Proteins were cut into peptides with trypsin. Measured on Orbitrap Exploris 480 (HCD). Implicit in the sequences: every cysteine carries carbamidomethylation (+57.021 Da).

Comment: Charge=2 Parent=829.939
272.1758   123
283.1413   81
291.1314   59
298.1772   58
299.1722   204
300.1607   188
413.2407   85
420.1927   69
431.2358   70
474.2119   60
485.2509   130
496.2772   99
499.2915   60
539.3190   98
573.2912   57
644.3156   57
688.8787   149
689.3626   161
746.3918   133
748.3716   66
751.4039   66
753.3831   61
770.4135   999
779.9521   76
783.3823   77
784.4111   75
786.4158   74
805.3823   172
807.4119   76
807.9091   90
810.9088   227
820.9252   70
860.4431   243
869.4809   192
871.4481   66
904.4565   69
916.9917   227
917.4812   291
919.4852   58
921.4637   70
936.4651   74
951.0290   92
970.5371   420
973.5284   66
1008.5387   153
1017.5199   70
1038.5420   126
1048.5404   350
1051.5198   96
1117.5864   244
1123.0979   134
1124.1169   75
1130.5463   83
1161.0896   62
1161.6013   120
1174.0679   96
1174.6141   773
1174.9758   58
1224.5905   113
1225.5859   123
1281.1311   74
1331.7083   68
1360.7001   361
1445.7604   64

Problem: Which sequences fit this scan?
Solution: GQIWGFTVPLEQQR
Assignment confidence: 99%

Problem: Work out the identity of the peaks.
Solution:
| m/z | ion |
|---|---|
| 298.1772 | int TVP |
| 299.1722 | b3 |
| 431.2358 | y3 |
| 485.2509 | b4 |
| 753.3831 | y6-NH3 |
| 770.4135 | y6 |
| 820.9252 | p-H2O++ |
| 869.4809 | y7 |
| 871.4481 | b8-H2O |
| 970.5371 | y8 |
| 1117.5864 | y9 |
| 1174.6141 | y10 |
| 1360.7001 | y11 |

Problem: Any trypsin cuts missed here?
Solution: There are none.

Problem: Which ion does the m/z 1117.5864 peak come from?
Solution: The identity of the m/z 1117.5864 peak is y9: the last 9 residues (FTVPLEQQR), charge 1+.

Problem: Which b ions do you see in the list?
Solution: b3 and b4.

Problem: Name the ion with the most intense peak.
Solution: m/z 770.4135 is labelled y6, which refers to the last 6 residues (PLEQQR), charge 1+.